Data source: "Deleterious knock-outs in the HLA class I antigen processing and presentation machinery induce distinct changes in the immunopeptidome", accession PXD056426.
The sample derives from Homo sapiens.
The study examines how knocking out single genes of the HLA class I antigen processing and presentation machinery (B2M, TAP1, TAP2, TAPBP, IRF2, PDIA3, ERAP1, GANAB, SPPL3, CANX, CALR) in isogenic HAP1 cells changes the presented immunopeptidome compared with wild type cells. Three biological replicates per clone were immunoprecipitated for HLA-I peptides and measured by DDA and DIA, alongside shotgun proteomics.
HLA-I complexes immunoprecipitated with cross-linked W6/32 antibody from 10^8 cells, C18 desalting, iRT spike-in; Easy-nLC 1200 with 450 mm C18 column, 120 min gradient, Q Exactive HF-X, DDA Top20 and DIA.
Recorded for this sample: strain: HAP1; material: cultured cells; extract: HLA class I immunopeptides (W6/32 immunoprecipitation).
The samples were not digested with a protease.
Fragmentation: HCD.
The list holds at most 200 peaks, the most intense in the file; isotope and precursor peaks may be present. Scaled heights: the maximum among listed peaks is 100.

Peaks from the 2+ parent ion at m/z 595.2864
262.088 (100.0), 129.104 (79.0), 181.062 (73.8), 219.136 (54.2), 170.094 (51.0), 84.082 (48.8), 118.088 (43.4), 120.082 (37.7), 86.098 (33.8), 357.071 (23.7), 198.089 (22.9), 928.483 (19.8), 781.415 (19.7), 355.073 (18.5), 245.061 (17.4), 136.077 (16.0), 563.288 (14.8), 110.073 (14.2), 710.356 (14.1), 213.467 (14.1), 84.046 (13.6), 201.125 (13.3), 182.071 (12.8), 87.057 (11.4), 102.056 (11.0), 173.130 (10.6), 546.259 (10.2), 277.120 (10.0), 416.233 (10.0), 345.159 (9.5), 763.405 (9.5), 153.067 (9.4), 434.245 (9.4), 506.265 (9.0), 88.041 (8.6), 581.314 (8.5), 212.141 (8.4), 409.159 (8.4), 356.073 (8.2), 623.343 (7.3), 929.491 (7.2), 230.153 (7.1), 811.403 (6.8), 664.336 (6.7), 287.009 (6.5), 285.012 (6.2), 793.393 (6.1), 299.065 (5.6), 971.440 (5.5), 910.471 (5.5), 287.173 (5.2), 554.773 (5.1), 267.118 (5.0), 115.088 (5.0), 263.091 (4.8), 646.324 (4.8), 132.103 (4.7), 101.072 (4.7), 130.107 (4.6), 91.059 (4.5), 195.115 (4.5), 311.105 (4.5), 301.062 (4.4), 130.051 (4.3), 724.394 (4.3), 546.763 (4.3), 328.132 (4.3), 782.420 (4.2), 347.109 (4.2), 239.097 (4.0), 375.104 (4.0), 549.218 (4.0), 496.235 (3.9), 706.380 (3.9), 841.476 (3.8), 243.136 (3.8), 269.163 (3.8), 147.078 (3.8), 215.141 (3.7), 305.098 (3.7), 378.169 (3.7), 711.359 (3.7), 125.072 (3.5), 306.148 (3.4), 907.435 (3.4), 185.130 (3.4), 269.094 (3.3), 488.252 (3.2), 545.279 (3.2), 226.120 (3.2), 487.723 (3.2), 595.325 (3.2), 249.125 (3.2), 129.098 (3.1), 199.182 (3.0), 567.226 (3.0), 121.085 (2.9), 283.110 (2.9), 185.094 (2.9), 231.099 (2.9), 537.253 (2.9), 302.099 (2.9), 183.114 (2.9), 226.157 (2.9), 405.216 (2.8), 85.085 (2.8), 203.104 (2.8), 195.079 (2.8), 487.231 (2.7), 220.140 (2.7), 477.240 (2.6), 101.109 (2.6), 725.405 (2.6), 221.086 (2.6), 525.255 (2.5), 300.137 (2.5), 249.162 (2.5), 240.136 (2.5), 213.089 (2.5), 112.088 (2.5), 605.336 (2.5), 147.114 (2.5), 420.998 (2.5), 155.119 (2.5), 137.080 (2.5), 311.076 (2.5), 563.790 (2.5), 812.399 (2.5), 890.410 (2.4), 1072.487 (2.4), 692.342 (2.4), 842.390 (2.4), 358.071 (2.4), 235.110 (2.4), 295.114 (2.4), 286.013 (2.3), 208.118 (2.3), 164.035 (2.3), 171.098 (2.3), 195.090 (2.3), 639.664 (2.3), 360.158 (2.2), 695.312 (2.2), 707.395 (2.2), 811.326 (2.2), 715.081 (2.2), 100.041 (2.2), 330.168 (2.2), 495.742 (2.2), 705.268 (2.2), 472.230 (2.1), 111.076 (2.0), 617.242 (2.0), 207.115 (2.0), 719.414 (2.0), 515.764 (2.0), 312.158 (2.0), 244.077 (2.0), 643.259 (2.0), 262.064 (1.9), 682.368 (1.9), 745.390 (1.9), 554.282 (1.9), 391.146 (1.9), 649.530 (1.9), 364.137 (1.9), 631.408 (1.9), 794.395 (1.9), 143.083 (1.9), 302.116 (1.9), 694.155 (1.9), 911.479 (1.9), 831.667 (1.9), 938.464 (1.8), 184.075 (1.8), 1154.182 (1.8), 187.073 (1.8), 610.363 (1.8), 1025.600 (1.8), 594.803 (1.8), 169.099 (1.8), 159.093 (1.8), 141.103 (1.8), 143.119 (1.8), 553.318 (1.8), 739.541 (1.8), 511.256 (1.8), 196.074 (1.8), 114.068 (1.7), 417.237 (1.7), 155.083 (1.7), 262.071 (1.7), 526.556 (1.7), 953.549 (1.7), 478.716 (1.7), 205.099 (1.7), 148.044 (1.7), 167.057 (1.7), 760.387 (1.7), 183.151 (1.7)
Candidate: NM(+15.99)FGTKFETV
P(correct): 0.99
Elemental formula: C53H80N12O17S; Precursor mass error: +8.2 ppm; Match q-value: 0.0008; Source protein: 55 kDa erythrocyte membrane protein (MPP1, Q00013); Organism: Homo sapiens; Precursor neutral mass: 1188.558 Da
Annotation: 118.088 y1, 219.136 y2, 623.343 y5, 724.394 y6, 781.415 y7, 928.483 y8, 262.088 b2, 409.159 b3, 567.226 b5, 695.312 b6, 842.390 b7, 971.440 b8, 1072.487 b9, 201.125 y2-H2O, 330.168 y3-H2O, 477.240 y4-H2O, 605.336 y5-H2O, 706.380 y6-H2O, 763.405 y7-H2O, 910.471 y8-H2O, 198.089 b2-CH4SO, 244.077 b2-H2O, 245.061 b2-NH3, 345.159 b3-CH4SO, 391.146 b3-H2O, 549.218 b5-H2O, 907.435 b8-CH4SO, 87.057 a1, 563.288 precursor-CH4SO++, 269.163 internal GTK-H2O, 287.173 internal GTK, 306.148 internal FGT, 360.158 internal FET-H2O, 378.169 internal FET, 405.216 internal KFE, 434.245 internal FGTK, 506.265 internal TKFE, 84.046 imm E-H2O, 84.082 imm K-NH3, 101.109 imm K, 102.056 imm E, 120.082 imm F, 85.085 imm K-NH3 13C, 121.085 imm F 13C, 220.140 y2 13C, 263.091 b2 13C, 563.790 precursor-CH4SO++ 13C, 707.395 y6-H2O 13C, 725.405 y6 13C, 782.420 y7 13C, 911.479 y8-H2O 13C, 929.491 y8 13C